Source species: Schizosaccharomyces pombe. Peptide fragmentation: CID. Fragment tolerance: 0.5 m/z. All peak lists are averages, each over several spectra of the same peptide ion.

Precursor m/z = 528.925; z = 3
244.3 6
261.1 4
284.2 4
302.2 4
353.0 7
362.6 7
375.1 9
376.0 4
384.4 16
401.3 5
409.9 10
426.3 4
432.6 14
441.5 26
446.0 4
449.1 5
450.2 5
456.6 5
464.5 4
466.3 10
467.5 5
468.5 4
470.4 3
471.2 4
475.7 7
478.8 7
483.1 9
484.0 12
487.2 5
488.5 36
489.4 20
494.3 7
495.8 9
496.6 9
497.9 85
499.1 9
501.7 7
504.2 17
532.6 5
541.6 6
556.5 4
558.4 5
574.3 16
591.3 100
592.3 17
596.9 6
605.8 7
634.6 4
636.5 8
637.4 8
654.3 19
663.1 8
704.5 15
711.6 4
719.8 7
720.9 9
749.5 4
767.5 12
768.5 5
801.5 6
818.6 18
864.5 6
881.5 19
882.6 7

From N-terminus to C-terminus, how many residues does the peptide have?
14 residues.

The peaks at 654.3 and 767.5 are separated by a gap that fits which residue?
For a gap of 113.2, the match is leucine or isoleucine (L/I), with residue mass 113.1.

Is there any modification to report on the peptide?
None to report.

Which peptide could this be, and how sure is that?
QHTDTALNISQDNK
How sure: 99%
Alternative assignments: n/a

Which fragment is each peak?
261.1  y2
384.4  b7^2
409.9  y7^2
441.5  b8^2
466.3  y8^2
497.9  b9^2
504.2  y4
574.3  y5-17
591.3  y5
592.3  y5 M+1
637.4  b6-17
654.3  b6
704.5  y6
767.5  b7
768.5  b7 M+1
818.6  y7
881.5  b8
882.6  b8 M+1

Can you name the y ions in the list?
y2, y4, y5, y6, y7 and y8.

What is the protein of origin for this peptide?
RNA polymerase II degradation factor 1 (def1, O43024), residues 22 to 35.

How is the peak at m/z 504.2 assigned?
At m/z 504.2 the ion is y4, which denotes the last 4 residues (QDNK), charge 1+.

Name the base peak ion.
mz=591.3; ion=y5; description=the last 5 residues (SQDNK), charge 1+